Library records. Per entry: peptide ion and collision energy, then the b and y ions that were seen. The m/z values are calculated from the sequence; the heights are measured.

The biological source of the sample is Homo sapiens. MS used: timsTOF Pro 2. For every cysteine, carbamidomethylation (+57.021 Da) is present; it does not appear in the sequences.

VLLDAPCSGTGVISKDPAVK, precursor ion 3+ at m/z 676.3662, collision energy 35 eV
207.639;5[y4²⁺]  213.160;12[b2]  326.244;22[b3]  414.271;100[y4]  441.271;19[b4]  529.298;26[y5]  586.338;43[y12²⁺]  657.393;18[y6]
709.869;29[y14²⁺]  744.425;12[y7]  758.395;25[y15²⁺]  769.391;34[b7]  793.914;80[y16²⁺]  851.427;10[y17²⁺]  857.509;22[y8]  907.969;13[y18²⁺]
1013.599;19[y10]  1114.647;17[y11]  1171.668;25[y12]  1258.700;14[y13]

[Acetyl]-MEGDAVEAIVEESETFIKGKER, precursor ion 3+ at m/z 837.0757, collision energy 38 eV
303.101;64[b2]  304.162;30[y2]  360.122;16[b3]  432.257;27[y3]  475.149;100[b4]  489.278;27[y4]  546.186;71[b5]  597.828;48[y10²⁺]
617.373;24[y5]  645.255;27[b6]  662.349;15[y11²⁺]  726.870;37[y12²⁺]  730.457;17[y6]  774.297;29[b7]  776.404;14[y13²⁺]  832.946;51[y14²⁺]
868.465;37[y15²⁺]  877.525;27[y7]  932.986;95[y16²⁺]  958.419;35[b9]  978.573;7[y8]  982.520;33[y17²⁺]  1018.039;31[y18²⁺]  1075.552;17[y19²⁺]
1103.533;33[b20²⁺]  1104.063;49[y20²⁺]  1107.616;7[y9]  1168.584;60[y21²⁺]  1194.648;8[y10]  1323.690;37[y11]  1452.733;16[y12]

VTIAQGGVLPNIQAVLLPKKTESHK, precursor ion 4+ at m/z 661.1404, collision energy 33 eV
284.172;18[y2]  371.204;73[y3]  477.772;89[y8²⁺]  534.314;52[y9²⁺]  601.294;71[y5]  627.346;18[b7]  640.390;41[y11²⁺]  675.909;64[y12²⁺]
726.414;39[b8]  796.480;39[y14²⁺]  839.499;59[b9]  853.502;20[y15²⁺]  857.484;20[y7]  902.028;41[y16²⁺]  954.537;100[y8]  958.570;64[y17²⁺]
1036.615;59[y19²⁺]  1067.621;68[y9]  1180.705;50[y10]

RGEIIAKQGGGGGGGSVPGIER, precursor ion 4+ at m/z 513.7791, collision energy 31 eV
286.164;18[y5²⁺]  304.162;13[y2]  343.172;14[b3]  417.246;8[y3]  448.769;3[b8²⁺]  456.257;29[b4]  474.267;34[y4]  477.280;15[b9²⁺]
505.791;10[b10²⁺]  534.301;10[b11²⁺]  569.341;18[b5]  571.320;100[y5]  640.378;23[b6]  648.344;14[b15²⁺]  670.388;11[y6]  691.860;17[b16²⁺]
757.420;12[y7]  768.473;13[b7]  814.442;9[y8]  896.531;16[b8]  1010.574;3[b10]